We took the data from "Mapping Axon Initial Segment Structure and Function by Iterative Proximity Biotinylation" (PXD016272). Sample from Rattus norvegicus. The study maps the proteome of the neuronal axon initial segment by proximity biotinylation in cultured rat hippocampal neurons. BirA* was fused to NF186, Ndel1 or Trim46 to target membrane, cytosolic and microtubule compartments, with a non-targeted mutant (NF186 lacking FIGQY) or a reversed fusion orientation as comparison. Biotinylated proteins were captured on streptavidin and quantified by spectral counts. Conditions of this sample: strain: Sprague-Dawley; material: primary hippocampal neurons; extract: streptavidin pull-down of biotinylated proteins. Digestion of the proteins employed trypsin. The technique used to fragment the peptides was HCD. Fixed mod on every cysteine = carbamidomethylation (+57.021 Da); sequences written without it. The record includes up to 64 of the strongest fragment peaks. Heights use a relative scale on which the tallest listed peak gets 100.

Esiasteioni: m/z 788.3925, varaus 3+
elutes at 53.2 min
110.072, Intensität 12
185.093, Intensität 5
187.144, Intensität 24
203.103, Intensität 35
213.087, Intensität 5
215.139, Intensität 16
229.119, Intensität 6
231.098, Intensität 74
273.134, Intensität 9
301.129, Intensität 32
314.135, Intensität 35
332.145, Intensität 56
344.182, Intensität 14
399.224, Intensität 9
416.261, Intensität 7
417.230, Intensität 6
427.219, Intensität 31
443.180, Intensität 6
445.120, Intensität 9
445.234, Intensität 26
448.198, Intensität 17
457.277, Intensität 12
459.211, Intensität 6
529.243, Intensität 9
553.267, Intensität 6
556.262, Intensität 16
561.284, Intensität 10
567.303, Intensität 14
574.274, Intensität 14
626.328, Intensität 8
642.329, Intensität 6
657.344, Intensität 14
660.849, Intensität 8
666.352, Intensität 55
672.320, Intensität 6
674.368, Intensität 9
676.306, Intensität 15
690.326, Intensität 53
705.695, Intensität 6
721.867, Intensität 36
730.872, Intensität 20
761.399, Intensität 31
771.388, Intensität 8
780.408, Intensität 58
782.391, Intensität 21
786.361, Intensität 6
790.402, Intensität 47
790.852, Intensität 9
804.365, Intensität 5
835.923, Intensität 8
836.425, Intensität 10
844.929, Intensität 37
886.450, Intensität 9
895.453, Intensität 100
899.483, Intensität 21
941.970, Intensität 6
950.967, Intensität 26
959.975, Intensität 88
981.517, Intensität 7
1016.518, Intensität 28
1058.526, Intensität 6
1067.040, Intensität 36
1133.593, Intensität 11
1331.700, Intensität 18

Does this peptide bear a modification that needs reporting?
No, none to report.

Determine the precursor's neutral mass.
2362.156 Da, i.e. (m/z − 1.00728) × 3.

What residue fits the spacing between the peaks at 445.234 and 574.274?
The two peaks differ by 129.040; this matches glutamate (E), residue mass 129.043.

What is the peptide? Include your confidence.
TETIETEVEPTPHPQPLSTEK
Certainty: 0.99
Also possible: none in contention

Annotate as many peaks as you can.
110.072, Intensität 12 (H immonium)
185.093, Intensität 5 (n/a)
187.144, Intensität 24 (TI-CO internal)
203.103, Intensität 35 (a2)
213.087, Intensität 5 (b2-H2O)
215.139, Intensität 16 (TI internal)
229.119, Intensität 6 (EV internal)
231.098, Intensität 74 (b2)
273.134, Intensität 9 (n/a)
301.129, Intensität 32 (n/a)
314.135, Intensität 35 (b3-H2O)
332.145, Intensität 56 (b3)
344.182, Intensität 14 (ETI internal)
399.224, Intensität 9 (PLST internal)
416.261, Intensität 7 (n/a)
417.230, Intensität 6 (n/a)
427.219, Intensität 31 (b4-H2O)
443.180, Intensität 6 (n/a)
445.120, Intensität 9 (n/a)
445.234, Intensität 26 (b4)
448.198, Intensität 17 (n/a)
457.277, Intensität 12 (n/a)
459.211, Intensität 6 (ETEV internal)
529.243, Intensität 9 (n/a)
553.267, Intensität 6 (n/a)
556.262, Intensität 16 (b5-H2O)
561.284, Intensität 10 (n/a)
567.303, Intensität 14 (y10++)
574.274, Intensität 14 (b5)
626.328, Intensität 8 (n/a)
642.329, Intensität 6 (n/a)
657.344, Intensität 14 (y6-NH3)
660.849, Intensität 8 (n/a)
666.352, Intensität 55 (y12++)
672.320, Intensität 6 (n/a)
674.368, Intensität 9 (y6)
676.306, Intensität 15 (n/a)
690.326, Intensität 53 (n/a)
705.695, Intensität 6 (n/a)
721.867, Intensität 36 (y13-H2O++)
730.872, Intensität 20 (y13++)
761.399, Intensität 31 (n/a)
771.388, Intensität 8 (n/a)
780.408, Intensität 58 (y14++)
782.391, Intensität 21 (precursor-H2O+++)
786.361, Intensität 6 (n/a)
790.402, Intensität 47 (n/a)
790.852, Intensität 9 (n/a)
804.365, Intensität 5 (b7)
835.923, Intensität 8 (y15-H2O++)
836.425, Intensität 10 (y15-H2O++ isotope)
844.929, Intensität 37 (y15++)
886.450, Intensität 9 (y16-H2O++)
895.453, Intensität 100 (y16++)
899.483, Intensität 21 (y8)
941.970, Intensität 6 (n/a)
950.967, Intensität 26 (y17-H2O++)
959.975, Intensität 88 (y17++)
981.517, Intensität 7 (n/a)
1016.518, Intensität 28 (y18++)
1058.526, Intensität 6 (y19-NH3++)
1067.040, Intensität 36 (y19++)
1133.593, Intensität 11 (y10)
1331.700, Intensität 18 (y12)

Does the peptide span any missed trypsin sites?
None.

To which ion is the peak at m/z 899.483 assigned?
For m/z 899.483, the assignment is y8: the last 8 residues (PQPLSTEK), charge 1+.

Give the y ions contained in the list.
y6, y8, y10, y12, y13, y14, y15, y16, y17, y18 and y19.